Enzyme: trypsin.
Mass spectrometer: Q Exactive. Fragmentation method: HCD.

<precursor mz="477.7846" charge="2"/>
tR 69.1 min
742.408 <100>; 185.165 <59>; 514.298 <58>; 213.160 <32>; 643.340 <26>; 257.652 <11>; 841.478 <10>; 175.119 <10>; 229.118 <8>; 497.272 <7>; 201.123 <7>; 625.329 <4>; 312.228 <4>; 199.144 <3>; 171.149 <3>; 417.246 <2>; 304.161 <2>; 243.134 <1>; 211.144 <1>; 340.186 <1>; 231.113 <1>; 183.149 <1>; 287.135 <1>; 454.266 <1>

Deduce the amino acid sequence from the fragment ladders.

For the precursor at m/z 477.7846 in charge state 2+, the neutral mass is 953.555 Da.

y series, read from the C-terminus, beginning at water plus a proton (19.018):
y1 175.119: +156.101 = R
y2 304.161: +129.042 = E
y3 417.246: +113.085 = L/I
y4 514.298: +97.052 = P
y5 643.340: +129.042 = E
y6 742.408: +99.068 = V
y7 841.478: +99.070 = V
Step from the last y ion to MH+: 113.08 = L/I

b ions read from the N-terminal end; the starting point is a proton (1.007):
b2 213.160: +212.153 = perhaps L/I + V (order unknown)
b3 312.228: +99.068 = V

Assigned peptide LVVEPLER, theoretical mass 953.555 Da. The masses do not tell L from I, so that choice is not read from the ladders.

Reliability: 99%
What each peak is:
* 171.149 = int VV-CO
* 175.119 = y(1)
* 183.149 = int PL-CO
* 185.165 = a(2)
* 199.144 = int VV
* 201.123 = int VE-CO
* 211.144 = int PL
* 213.160 = b(2)
* 229.118 = int VE
* 243.134 = int LE
* 257.652 = y(4)++
* 287.135 = y(2)-NH3
* 304.161 = y(2)
* 312.228 = b(3)
* 340.186 = int EPL
* 417.246 = y(3)
* 497.272 = y(4)-NH3
* 514.298 = y(4)
* 625.329 = y(5)-H2O
* 643.340 = y(5)
* 742.408 = y(6)
* 841.478 = y(7)